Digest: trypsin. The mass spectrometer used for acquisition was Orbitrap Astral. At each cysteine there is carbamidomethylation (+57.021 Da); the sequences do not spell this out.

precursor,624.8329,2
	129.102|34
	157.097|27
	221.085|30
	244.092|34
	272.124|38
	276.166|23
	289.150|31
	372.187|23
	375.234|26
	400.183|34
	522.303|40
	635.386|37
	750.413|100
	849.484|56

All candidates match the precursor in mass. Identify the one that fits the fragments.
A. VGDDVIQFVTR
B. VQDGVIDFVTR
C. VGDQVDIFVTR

Answer: C
In terms of matched b and y ions, the counts are 5 for A, 6 for B and 9 for C.

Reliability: 99%
Explained peaks:
mz,ion
129.102,a2
157.097,b2
244.092,int(DQ)
272.124,b3
276.166,y2
372.187,a4
375.234,y3
400.183,b4
522.303,y4
635.386,y5
750.413,y6
849.484,y7